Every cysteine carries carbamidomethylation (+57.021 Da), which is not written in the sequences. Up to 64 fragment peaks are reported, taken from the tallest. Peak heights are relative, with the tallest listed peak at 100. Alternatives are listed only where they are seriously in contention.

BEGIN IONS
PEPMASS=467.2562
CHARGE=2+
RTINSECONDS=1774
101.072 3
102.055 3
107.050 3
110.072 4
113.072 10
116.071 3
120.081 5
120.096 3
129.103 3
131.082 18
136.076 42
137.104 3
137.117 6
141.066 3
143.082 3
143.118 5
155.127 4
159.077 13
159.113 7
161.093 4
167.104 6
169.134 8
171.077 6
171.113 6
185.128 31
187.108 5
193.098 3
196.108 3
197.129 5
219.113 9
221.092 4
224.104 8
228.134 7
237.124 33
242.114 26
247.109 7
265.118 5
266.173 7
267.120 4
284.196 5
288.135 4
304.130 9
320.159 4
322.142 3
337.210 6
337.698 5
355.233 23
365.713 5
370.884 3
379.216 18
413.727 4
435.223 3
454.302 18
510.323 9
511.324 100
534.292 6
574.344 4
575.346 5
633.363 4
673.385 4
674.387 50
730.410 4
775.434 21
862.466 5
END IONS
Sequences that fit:
1. ASTYGVAVR(+10) [99%]
Chemical formula: C34[13C]6H66N8[15N]4O13
Theoretical neutral mass: 932.4955 Da
Mass error: +2.5 ppm
Explained intensity: 72%
Bonds covered: 8 of 8
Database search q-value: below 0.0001
Protein: Cingulin (CGN, Q9P2M7)
Order taken from the database: none
Ions assigned: y5 at 511.324, y6 at 674.387, Y immonium at 136.076, internal TY-28 at 237.124, y1 at 185.128, b3-18 at 242.114, y3 at 355.233, y7 at 775.434, a2 at 131.082, y4 at 454.302, y7-18^2+ at 379.216, b2 at 159.077, internal TYG-18 at 304.130, internal GVA at 228.134, internal TY-18 at 247.109, internal VA at 171.113, y2 at 284.196, internal VA-28 at 143.118, internal TY at 265.118, y6^2+ at 337.698, y8 at 862.466, internal YGV at 320.159, internal YG at 221.092, internal TYG at 322.142, b2-18 at 141.066, internal YG-28 at 193.098

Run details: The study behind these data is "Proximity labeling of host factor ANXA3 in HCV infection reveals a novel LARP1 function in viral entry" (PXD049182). Recorded for this sample: organism: Homo sapiens; hepatitis C virus; strain: Huh7.5; material: cell lysate streptavidin pull-down; extract: biotinylated proteins, streptavidin enrichment, in-gel trypsin digest. The peptides result from digestion with trypsin. Data were collected with HCD fragmentation on Q Exactive.